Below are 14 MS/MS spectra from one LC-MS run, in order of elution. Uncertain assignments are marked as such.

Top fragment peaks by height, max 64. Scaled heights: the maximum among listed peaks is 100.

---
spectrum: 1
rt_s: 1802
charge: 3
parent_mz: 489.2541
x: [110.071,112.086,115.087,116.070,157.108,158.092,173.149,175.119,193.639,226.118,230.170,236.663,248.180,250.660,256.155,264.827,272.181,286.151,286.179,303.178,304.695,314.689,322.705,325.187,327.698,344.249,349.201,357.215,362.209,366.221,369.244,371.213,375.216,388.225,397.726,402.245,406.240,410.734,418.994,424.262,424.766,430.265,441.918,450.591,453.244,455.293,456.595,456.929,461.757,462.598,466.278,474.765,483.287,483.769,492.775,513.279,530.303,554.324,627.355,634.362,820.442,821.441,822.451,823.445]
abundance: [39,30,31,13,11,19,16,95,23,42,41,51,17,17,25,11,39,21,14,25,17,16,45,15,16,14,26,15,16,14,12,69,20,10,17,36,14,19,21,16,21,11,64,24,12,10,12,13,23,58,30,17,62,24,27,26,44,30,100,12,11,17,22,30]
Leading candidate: [TMT6plex]-RNAT[Phospho]SPQVQR (confidence 55%); [TMT6plex]-RNATS[Phospho]PQVQR (confidence 45%)
Peak annotations (first sequence): 112.086 [R-NH3 immonium], 157.108 [y1-H2O], 158.092 [y1-NH3], 175.119 [y1], 193.639 [b1(2+)], 230.170 [cleaved tag], 250.660 [b2(2+)], 286.151 [y2-NH3], 286.179 [b3(2+)], 303.178 [y2], 325.187 [int PQV], 327.698 [b4-H3PO4(2+)], 371.213 [b5-H3PO4(2+)], 402.245 [y3], 453.244 [int PQVQ], 456.595 [p-H3PO4(3+)], 456.929 [p-H3PO4(3+)+i], 483.287 [b2-NH3], 483.769 [b7-H3PO4(2+)], 513.279 [y4-NH3], 530.303 [y4], 554.324 [b3-NH3], 627.355 [y5]

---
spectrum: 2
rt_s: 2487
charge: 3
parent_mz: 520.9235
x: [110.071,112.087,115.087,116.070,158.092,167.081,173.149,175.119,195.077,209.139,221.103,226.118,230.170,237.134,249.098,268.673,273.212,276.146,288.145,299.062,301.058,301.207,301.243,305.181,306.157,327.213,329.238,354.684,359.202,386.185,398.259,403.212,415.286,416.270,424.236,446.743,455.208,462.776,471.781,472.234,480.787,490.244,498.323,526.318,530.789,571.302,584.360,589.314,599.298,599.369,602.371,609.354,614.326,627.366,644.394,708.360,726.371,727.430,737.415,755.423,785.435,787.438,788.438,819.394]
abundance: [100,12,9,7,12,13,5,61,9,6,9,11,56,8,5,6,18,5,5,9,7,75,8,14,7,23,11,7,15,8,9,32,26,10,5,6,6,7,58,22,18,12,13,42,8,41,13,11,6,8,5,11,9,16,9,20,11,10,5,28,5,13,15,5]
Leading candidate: [TMT6plex]-APQTQHVS[Phospho]PMR (confidence 99%)
Chemical formula: C60[13C]4H107N19[15N]O21PS | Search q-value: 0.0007 | Termini: one end was not made by the enzyme
Peak annotations: 110.071 [H immonium], 112.087 [R-NH3 immonium], 158.092 [y1-NH3], 175.119 [y1], 209.139 [int HV-CO], 226.118 [int PQ], 230.170 [cleaved tag], 237.134 [int HV], 273.212 [a1], 301.207 [b1], 306.157 [y2], 354.684 [y6-H3PO4(2+)], 386.185 [y3-NH3], 398.259 [b2], 403.212 [y3], 446.743 [b6(2+)], 472.234 [y4-H3PO4], 498.323 [a3], 526.318 [b3], 530.789 [b8-H3PO4(2+)], 571.302 [y5-H3PO4], 599.369 [a4], 609.354 [b4-H2O], 627.366 [b4], 708.360 [y6-H3PO4], 727.430 [a5], 737.415 [b5-H2O], 755.423 [b5]

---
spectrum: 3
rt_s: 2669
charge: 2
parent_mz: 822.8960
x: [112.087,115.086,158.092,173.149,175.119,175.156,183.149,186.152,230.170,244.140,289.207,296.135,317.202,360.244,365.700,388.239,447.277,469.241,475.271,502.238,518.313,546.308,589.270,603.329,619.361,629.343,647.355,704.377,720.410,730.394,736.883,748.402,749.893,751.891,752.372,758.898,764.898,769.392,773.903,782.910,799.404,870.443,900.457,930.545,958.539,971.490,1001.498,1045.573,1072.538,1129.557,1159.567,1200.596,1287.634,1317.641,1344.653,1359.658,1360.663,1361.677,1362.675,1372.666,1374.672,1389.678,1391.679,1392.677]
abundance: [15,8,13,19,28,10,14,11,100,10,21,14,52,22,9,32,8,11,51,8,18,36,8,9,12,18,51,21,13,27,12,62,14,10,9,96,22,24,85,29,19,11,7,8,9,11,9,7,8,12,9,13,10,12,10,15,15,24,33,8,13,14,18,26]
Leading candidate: [TMT6plex]-SASATTPLSGNSS[Phospho]R (confidence 90%); [TMT6plex]-SASATTPLSGNS[Phospho]SR (confidence 10%)
Chemical formula: C60[13C]4H111N19[15N]O28P | Termini: one end was not made by the enzyme
Peak annotations (first sequence): 112.087 [R-NH3 immonium], 158.092 [y1-NH3], 175.119 [y1], 230.170 [cleaved tag], 244.140 [y2-H3PO4], 289.207 [a1], 317.202 [b1], 360.244 [a2], 388.239 [b2], 447.277 [a3], 469.241 [int PLSGN], 475.271 [b3], 502.238 [y5-H3PO4], 518.313 [a4], 546.308 [b4], 589.270 [y6-H3PO4], 619.361 [a5], 629.343 [b5-H2O], 647.355 [b5], 720.410 [a6], 730.394 [b6-H2O], 748.402 [b6], 773.903 [p-H3PO4(2+)], 799.404 [y8-H3PO4], 900.457 [y9-H3PO4], 930.545 [a8], 958.539 [b8], 1001.498 [y10-H3PO4], 1045.573 [b9], 1072.538 [y11-H3PO4], 1159.567 [y12-H3PO4]

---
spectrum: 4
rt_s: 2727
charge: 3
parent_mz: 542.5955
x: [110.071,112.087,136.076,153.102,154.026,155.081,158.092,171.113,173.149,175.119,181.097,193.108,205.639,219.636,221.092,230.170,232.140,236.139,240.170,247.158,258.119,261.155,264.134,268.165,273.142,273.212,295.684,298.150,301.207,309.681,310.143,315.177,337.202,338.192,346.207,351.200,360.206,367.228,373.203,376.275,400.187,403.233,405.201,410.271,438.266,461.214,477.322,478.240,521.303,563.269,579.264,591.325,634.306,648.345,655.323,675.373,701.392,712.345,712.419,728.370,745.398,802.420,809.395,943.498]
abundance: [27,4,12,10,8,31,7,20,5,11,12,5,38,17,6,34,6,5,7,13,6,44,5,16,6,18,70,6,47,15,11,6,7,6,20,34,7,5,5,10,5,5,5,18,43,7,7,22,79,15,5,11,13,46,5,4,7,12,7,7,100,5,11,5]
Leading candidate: [TMT6plex]-AHT[Phospho]PTPGIYM[Oxidation]GR (confidence 99%)
Chemical formula: C65[13C]4H110N18[15N]O22PS | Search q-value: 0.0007
Peak annotations: 110.071 [H immonium], 112.087 [R-NH3 immonium], 136.076 [Y immonium], 158.092 [y1-NH3], 175.119 [y1], 219.636 [b2(2+)], 230.170 [cleaved tag], 232.140 [y2], 261.155 [b3-H3PO4(2+)], 268.165 [int PGI], 273.212 [a1], 301.207 [b1], 309.681 [b4-H3PO4(2+)], 310.143 [b3(2+)], 315.177 [y3-CH4SO], 360.206 [b5-H3PO4(2+)], 373.203 [y7-CH4SO(2+)], 400.187 [b5-H2O(2+)], 405.201 [y7(2+)], 410.271 [a2], 438.266 [b2], 478.240 [y4-CH4SO], 521.303 [b3-H3PO4], 591.325 [y5-CH4SO], 648.345 [y6-CH4SO], 655.323 [y5], 712.345 [y6], 745.398 [y7-CH4SO], 809.395 [y7], 943.498 [y9-CH4SO]

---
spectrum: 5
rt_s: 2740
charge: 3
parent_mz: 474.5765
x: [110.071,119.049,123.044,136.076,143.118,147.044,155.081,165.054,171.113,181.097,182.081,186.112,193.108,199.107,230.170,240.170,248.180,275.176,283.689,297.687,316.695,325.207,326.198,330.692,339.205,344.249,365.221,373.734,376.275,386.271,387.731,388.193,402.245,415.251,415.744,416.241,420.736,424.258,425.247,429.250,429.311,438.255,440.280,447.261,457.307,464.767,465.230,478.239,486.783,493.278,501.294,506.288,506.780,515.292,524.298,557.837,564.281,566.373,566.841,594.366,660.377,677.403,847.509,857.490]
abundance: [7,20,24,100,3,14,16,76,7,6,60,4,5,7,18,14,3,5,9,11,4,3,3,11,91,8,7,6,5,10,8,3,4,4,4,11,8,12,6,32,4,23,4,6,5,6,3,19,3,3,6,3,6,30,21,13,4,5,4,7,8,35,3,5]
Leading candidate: [TMT6plex]-RAHT[Phospho]PTPGIY (confidence 90%)
Chemical formula: C58[13C]4H98N16[15N]O19P | Termini: one end was not made by the enzyme
Peak annotations: 110.071 [H immonium], 136.076 [Y immonium], 143.118 [int GI-CO], 155.081 [int PG], 171.113 [int GI], 181.097 [int PT-H2O], 182.081 [y1], 199.107 [int PT], 230.170 [cleaved tag], 297.687 [b3(2+)], 339.205 [b4-H3PO4(2+)], 386.271 [b1], 387.731 [b5-H3PO4(2+)], 388.193 [b4(2+)], 429.311 [a2], 438.255 [b6-H3PO4(2+)], 440.280 [b2-NH3], 457.307 [b2], 478.239 [b6-H2O(2+)], 486.783 [b7-H3PO4(2+)], 515.292 [b8-H3PO4(2+)], 564.281 [b8(2+)], 566.373 [a3], 594.366 [b3], 677.403 [b4-H3PO4]

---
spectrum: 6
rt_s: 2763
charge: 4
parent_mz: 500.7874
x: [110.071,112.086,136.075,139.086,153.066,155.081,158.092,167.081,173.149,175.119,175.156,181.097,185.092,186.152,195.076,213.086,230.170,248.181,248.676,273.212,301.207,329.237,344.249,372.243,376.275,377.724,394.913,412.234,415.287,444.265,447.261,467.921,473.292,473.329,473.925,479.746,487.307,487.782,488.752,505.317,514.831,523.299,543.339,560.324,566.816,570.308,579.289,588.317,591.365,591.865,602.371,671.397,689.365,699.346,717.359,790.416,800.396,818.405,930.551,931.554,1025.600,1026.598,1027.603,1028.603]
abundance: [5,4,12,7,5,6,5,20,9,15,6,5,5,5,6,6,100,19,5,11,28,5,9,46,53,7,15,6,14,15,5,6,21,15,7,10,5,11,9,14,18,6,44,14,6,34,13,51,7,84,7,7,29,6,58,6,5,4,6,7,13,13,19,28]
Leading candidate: [TMT6plex]-AAESETPGK[TMT6plex]S[Dehydrated]PEK[TMT6plex] (confidence 90%)
Chemical formula: C79[13C]12H149N18[15N]3O28 | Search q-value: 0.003
Peak annotations: 139.086 [int S[Dehydrated]P-CO], 155.081 [int PG], 167.081 [int S[Dehydrated]P], 230.170 [cleaved tag], 273.212 [a1], 301.207 [b1], 344.249 [a2], 372.243 [b2], 376.275 [y1], 394.913 [y7(3+)], 415.287 [int GK[TMT6plex]], 473.292 [a3], 487.307 [y2-H2O], 505.317 [y2], 514.831 [y5(2+)], 543.339 [y6(2+)], 560.324 [a4], 570.308 [b4-H2O], 588.317 [b4], 591.865 [y7(2+)], 602.371 [y3], 671.397 [y4], 689.365 [a5], 699.346 [b5-H2O], 717.359 [b5], 790.416 [a6], 800.396 [b6-H2O], 818.405 [b6]

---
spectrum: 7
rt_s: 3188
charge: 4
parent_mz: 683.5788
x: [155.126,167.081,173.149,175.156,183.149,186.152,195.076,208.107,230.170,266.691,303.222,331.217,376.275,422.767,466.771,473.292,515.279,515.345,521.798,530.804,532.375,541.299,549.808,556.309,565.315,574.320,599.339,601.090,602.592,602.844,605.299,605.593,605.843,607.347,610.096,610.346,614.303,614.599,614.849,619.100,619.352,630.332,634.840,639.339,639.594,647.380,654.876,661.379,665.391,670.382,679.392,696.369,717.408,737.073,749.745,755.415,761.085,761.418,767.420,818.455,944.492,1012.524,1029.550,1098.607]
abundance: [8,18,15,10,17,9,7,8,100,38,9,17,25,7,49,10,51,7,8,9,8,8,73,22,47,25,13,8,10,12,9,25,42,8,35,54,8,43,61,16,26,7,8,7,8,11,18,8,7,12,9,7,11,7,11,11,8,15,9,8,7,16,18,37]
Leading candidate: [TMT6plex]-TS[Phospho]SK[TMT6plex]ESS[Phospho]PIPS[Phospho]PTSDRK[TMT6plex] (confidence 35%); [TMT6plex]-TSS[Phospho]K[TMT6plex]ESS[Phospho]PIPS[Phospho]PTSDRK[TMT6plex] (confidence 20%)
Peak annotations (first sequence): 230.170 [cleaved tag], 266.691 [y2(2+)], 303.222 [a1], 331.217 [b1], 376.275 [y1], 422.767 [b4-H3PO4(2+)], 466.771 [y6(2+)], 515.345 [y2-NH3], 530.804 [b6-H3PO4(2+)], 532.375 [y2], 549.808 [y8-H3PO4(2+)], 614.303 [b7-H3PO4(2+)], 654.876 [y10-H3PO4(2+)], 717.408 [y4-NH3], 818.455 [y5-NH3], 1098.607 [y8-H3PO4]

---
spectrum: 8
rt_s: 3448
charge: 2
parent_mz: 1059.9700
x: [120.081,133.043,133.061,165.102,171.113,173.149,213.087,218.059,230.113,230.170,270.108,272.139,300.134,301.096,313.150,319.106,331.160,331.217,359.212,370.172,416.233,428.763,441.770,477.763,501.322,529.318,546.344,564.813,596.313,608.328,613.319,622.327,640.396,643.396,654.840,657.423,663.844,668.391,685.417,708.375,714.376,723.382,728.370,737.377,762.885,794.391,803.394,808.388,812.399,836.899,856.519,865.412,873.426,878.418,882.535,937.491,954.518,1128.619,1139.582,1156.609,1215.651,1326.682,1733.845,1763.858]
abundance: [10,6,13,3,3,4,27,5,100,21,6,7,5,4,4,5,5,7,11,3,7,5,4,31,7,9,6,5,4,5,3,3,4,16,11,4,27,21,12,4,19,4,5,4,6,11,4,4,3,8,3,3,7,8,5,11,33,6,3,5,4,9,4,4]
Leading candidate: [TMT6plex]-EGLRPGDTTST[Phospho]FC[Carbamidomethyl]GTPN (confidence 60%); [TMT6plex]-EGLRPGDTTS[Phospho]TFC[Carbamidomethyl]GTPN (confidence 35%)
Peak annotations (first sequence): 120.081 [F immonium], 133.043 [C(cam) immonium], 133.061 [y1], 171.113 [int GL], 213.087 [y2-NH3], 218.059 [int C[Carbamidomethyl]G], 230.113 [y2], 230.170 [cleaved tag], 270.108 [int PGD], 301.096 [int C[Carbamidomethyl]GT-H2O], 313.150 [y3-H2O], 319.106 [int C[Carbamidomethyl]GT], 331.160 [y3], 331.217 [a1], 359.212 [b1], 370.172 [y4-H2O], 416.233 [b2], 501.322 [a3], 529.318 [b3], 613.319 [b10-H2O(2+)], 622.327 [b10(2+)], 657.423 [a4], 663.844 [b11-H3PO4(2+)], 668.391 [b4-NH3], 685.417 [b4], 737.377 [b12-H3PO4(2+)], 937.491 [b7-NH3], 954.518 [b7], 1128.619 [a9], 1139.582 [b9-NH3], 1156.609 [b9], 1326.682 [b11-H3PO4]

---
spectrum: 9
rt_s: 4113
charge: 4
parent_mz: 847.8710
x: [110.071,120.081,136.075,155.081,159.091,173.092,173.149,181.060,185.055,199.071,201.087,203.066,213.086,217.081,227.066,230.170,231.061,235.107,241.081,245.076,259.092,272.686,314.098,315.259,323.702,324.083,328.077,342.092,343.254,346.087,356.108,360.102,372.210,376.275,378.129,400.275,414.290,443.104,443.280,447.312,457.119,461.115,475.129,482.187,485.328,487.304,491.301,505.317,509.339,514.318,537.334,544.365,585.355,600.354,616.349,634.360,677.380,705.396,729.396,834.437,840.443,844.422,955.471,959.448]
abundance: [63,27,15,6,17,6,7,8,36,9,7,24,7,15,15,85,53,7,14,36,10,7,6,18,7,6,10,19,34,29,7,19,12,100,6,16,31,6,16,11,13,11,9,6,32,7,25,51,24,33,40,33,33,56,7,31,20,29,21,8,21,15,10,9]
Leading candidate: [TMT6plex]-IGHHS[Phospho]TS[Phospho]DDSSAYRSVDEVNYWDK[TMT6plex] at M+2 (confidence 15%); [TMT6plex]-IGHHS[Phospho]TSDDS[Phospho]SAYRSVDEVNYWDK[TMT6plex] at M+2 (confidence 15%); [TMT6plex]-IGHHS[Phospho]TSDDSSAYRS[Phospho]VDEVNYWDK[TMT6plex] at M+2 (confidence 10%); [TMT6plex]-IGHHS[Phospho]TSDDSS[Phospho]AYRSVDEVNYWDK[TMT6plex] at M+2 (confidence 10%)
Peak annotations (first sequence): 110.071 [H immonium], 136.075 [Y immonium], 159.091 [W immonium], 230.170 [cleaved tag], 315.259 [a1], 343.254 [b1], 372.210 [b5-H3PO4(2+)], 376.275 [y1], 400.275 [b2], 491.301 [y2], 509.339 [a3], 537.334 [b3], 677.380 [y3], 840.443 [y4]

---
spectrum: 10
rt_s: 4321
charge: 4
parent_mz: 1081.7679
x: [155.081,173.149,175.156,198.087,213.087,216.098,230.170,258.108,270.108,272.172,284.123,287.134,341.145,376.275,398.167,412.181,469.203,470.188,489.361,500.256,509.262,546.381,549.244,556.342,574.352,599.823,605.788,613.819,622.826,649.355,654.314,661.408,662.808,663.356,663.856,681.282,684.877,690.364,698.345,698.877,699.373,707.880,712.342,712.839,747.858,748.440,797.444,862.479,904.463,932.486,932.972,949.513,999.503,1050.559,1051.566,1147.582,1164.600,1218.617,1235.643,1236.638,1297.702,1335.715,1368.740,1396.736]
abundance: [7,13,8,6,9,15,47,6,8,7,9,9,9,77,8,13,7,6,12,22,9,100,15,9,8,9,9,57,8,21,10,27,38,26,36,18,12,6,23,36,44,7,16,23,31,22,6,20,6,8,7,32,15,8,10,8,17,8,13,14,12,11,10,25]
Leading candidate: [TMT6plex]-S[Phospho]TRPGSSDINVAPGEQGPDQEETNTLVANTSNSN[Deamidated]GLK[TMT6plex] (confidence 90%)
Chemical formula: C169[13C]8H290N49[15N]2O72P
Peak annotations: 155.081 [int PG], 198.087 [int TN-H2O], 213.087 [int PD], 216.098 [int TN], 230.170 [cleaved tag], 258.108 [int EQ], 270.108 [int GPD], 284.123 [int PGE], 287.134 [int ANT], 341.145 [int PDQ], 376.275 [y1], 398.167 [int QGPD], 412.181 [int PGEQ], 469.203 [int PGEQG], 470.188 [int PDQE], 489.361 [y2], 500.256 [b8-H3PO4(2+)], 546.381 [y3], 549.244 [b8(2+)], 556.342 [b3-H3PO4], 605.788 [b9(2+)], 613.819 [b10-H3PO4(2+)], 654.314 [b3], 661.408 [y4], 662.808 [b10(2+)], 663.356 [b11-H3PO4(2+)], 663.856 [b11-H3PO4(2+)+i], 698.877 [b12-H3PO4(2+)], 699.373 [b12-H3PO4(2+)+i], 712.342 [b11(2+)], 712.839 [b11(2+)+i], 747.858 [b12(2+)], 748.440 [y5], 797.444 [b6-H3PO4], 862.479 [y6], 904.463 [b16-H3PO4(2+)], 932.486 [y7-NH3], 932.972 [b17-H3PO4(2+)], 949.513 [y7], 999.503 [b8-H3PO4], 1050.559 [y8], 1051.566 [y8+i], 1147.582 [y9-NH3], 1164.600 [y9], 1218.617 [y10-NH3], 1235.643 [y10], 1236.638 [y10+i], 1396.736 [b12-H3PO4]

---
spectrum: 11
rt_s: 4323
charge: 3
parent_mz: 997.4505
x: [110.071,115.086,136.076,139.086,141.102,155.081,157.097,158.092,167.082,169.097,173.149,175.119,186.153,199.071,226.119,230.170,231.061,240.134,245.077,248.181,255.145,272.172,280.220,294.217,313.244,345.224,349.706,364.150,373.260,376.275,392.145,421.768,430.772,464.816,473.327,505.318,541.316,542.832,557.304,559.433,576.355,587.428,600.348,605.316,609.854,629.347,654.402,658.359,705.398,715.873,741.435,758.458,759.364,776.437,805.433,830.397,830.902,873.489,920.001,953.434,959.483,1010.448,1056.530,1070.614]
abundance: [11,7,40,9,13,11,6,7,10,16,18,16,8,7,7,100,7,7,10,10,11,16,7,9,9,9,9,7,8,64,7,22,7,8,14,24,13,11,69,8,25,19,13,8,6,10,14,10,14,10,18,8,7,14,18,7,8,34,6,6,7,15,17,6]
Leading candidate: [TMT6plex]-K[TMT6plex]WS[Phospho]LEDDDDDEDDPAEAEK[TMT6plex] at M+1 (confidence 99%)
Chemical formula: C115[13C]12H193N25[15N]3O52P | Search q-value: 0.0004
Peak annotations: 230.170 [cleaved tag], 294.217 [b1(2+)], 376.275 [y1], 421.768 [b3-H3PO4(2+)], 505.318 [y2], 542.832 [b5-H3PO4(2+)], 559.433 [a1], 576.355 [y3], 587.428 [b1], 600.348 [b6-H3PO4(2+)], 705.398 [y4], 776.437 [y5], 830.397 [b10-H3PO4(2+)], 830.902 [b10-H3PO4(2+)+i], 873.489 [y6]

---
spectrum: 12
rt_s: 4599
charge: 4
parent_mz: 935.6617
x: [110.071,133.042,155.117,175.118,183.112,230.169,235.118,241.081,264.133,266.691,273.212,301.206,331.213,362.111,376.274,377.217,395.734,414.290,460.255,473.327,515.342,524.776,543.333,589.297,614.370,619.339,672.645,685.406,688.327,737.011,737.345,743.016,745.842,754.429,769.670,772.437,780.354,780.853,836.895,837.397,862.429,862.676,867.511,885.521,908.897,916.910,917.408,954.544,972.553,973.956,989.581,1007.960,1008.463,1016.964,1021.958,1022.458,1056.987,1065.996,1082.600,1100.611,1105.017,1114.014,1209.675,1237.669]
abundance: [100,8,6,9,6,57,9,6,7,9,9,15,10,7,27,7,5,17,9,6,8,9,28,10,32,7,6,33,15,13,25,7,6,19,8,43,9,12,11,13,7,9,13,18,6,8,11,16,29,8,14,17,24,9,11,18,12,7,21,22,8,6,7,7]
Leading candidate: [TMT6plex]-ALEAASLSQHPPS[Phospho]LC[Carbamidomethyl]IS[Phospho]DS[Phospho]EEEEEERK[TMT6plex] (confidence 95%)
Chemical formula: C141[13C]8H244N37[15N]2O64P3S | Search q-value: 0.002
Peak annotations: 110.071 [H immonium], 133.042 [C(cam) immonium], 230.169 [cleaved tag], 235.118 [int HP], 266.691 [y2(2+)], 273.212 [a1], 301.206 [b1], 331.213 [y3(2+)], 362.111 [int PPS[Phospho]], 376.274 [y1], 395.734 [y4(2+)], 414.290 [b2], 460.255 [y5(2+)], 515.342 [a3], 524.776 [y6(2+)], 543.333 [b3], 589.297 [y7(2+)], 614.370 [b4], 619.339 [b10(2+)], 685.406 [b5], 688.327 [y9-H3PO4(2+)], 745.842 [y10-H3PO4(2+)], 754.429 [b6-H2O], 772.437 [b6], 867.511 [b7-H2O], 885.521 [b7], 954.544 [b8-H2O], 972.553 [b8], 1082.600 [b9-H2O], 1100.611 [b9], 1209.675 [a10], 1237.669 [b10]

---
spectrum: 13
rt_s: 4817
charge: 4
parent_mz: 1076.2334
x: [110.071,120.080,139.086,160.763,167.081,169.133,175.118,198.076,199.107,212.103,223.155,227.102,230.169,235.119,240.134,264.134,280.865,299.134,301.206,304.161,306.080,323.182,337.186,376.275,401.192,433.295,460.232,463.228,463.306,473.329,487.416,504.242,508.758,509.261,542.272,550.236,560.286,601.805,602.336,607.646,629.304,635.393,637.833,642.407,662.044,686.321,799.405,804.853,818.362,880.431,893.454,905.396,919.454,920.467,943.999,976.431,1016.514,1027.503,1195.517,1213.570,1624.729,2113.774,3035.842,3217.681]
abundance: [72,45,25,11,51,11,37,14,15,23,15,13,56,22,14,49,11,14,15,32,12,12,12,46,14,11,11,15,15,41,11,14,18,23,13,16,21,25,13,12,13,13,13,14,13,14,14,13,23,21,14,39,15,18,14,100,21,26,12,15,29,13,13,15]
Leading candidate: [TMT6plex]-AVSDWIDEQEK[TMT6plex]GS[Phospho]S[Phospho]EQAESDNM[Oxidation]DVPPEDDSK[TMT6plex] at M+1 (confidence 15%); [TMT6plex]-AVSDWIDEQEK[TMT6plex]GSS[Phospho]EQAES[Phospho]DNM[Oxidation]DVPPEDDSK[TMT6plex] at M+1 (confidence 15%); [TMT6plex]-AVSDWIDEQEK[TMT6plex]GS[Phospho]SEQAES[Phospho]DNM[Oxidation]DVPPEDDSK[TMT6plex] at M+1 (confidence 15%)
Peak annotations (first sequence): 223.155 [y2-H2O(2+)], 230.169 [cleaved tag], 301.206 [b1], 376.275 [y1], 460.232 [y6(2+)], 463.306 [y2], 508.758 [y7(2+)], 509.261 [y7(2+)+i], 602.336 [b4], 919.454 [y6], 1016.514 [b7], 1195.517 [b16-H2O(2+)], 1213.570 [y9-NH3]

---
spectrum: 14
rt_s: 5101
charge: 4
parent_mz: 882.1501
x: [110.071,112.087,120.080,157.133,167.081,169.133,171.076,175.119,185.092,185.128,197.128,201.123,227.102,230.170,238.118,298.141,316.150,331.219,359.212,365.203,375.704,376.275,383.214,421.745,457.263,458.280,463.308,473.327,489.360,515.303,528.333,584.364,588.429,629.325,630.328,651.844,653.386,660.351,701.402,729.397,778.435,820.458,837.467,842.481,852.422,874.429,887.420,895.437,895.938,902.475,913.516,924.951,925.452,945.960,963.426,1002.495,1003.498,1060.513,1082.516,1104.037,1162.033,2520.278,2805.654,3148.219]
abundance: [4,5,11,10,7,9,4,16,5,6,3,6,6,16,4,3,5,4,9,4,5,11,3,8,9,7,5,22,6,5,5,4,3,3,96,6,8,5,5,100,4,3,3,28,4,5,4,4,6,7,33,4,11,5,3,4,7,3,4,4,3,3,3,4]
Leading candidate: [TMT6plex]-EVGDVIALS[Phospho]DITSSGAADRS[Phospho]QEPSPVGS[Phospho]RR (confidence 15%); [TMT6plex]-EVGDVIALS[Phospho]DITS[Phospho]SGAADRSQEPSPVGS[Phospho]RR (confidence 10%); [TMT6plex]-EVGDVIALS[Phospho]DITSS[Phospho]GAADRSQEPSPVGS[Phospho]RR (confidence 10%); [TMT6plex]-EVGDVIALS[Phospho]DIT[Phospho]SSGAADRSQEPSPVGS[Phospho]RR (confidence 10%)
Peak annotations (first sequence): 112.087 [R-NH3 immonium], 157.133 [int IA-CO], 167.081 [int PS-H2O], 169.133 [int PV-CO], 175.119 [y1], 185.092 [int PS], 185.128 [int IA], 197.128 [int PV], 227.102 [int EP], 230.170 [cleaved tag], 331.219 [y2], 359.212 [b1], 457.263 [y4-H3PO4], 458.280 [b2], 515.303 [b3], 630.328 [b4], 653.386 [y6-H3PO4], 701.402 [a5], 729.397 [b5], 837.467 [y8-H3PO4], 842.481 [b6], 913.516 [b7]

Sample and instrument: Biological source: Homo sapiens. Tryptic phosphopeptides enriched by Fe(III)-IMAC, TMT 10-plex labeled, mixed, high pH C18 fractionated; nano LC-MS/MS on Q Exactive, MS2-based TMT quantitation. Digestion protease: trypsin. The peptides were measured on Q Exactive.